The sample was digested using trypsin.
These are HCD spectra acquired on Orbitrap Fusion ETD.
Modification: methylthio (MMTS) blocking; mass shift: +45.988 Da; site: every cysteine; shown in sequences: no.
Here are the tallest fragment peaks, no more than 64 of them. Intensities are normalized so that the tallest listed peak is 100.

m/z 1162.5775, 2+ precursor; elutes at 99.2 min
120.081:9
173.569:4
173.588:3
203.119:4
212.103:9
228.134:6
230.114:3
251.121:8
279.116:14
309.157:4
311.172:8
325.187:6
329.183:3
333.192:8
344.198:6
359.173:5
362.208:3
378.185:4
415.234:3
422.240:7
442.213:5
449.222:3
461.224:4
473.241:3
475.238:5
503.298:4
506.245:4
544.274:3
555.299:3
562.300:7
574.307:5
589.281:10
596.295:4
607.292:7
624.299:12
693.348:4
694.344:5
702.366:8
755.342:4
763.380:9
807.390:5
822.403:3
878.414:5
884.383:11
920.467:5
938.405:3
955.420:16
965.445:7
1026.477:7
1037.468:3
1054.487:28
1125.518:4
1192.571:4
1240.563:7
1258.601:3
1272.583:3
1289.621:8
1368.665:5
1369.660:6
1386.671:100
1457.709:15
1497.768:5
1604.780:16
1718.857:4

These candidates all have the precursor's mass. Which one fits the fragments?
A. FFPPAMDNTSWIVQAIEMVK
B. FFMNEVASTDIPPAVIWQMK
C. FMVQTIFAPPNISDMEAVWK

Choice C, FMVQTIFAPPNISDMEAVWK.

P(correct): 99%
Fragment ions: Imm-F at 120.08 | PN internal at 212.10 | VQ internal at 228.13 | QT internal at 230.11 | a2 at 251.12 | b2 at 279.12 | PPN internal at 309.16 | VQT-H2O internal at 311.17 | PNI internal at 325.19 | VQT internal at 329.18 | y2 at 333.19 | TIF-H2O internal at 344.20 | MVQ internal at 359.17 | TIF internal at 362.21 | b3 at 378.19 | y3-NH3 at 415.23 | PPNI internal at 422.24 | y4 at 503.30 | b4 at 506.25 | b5-H2O at 589.28 | b5 at 607.29 | PPNISD internal at 624.30 | b6-H2O at 702.37 | y6 at 763.38 | y7 at 878.41 | b8-H2O at 920.47 | y8 at 965.45 | y10 at 1192.57 | y11-NH3 at 1272.58 | y11 at 1289.62 | y12-H2O at 1368.67 | y12-H2O M+1 at 1369.66 | y12 at 1386.67 | y13 at 1457.71 | y14 at 1604.78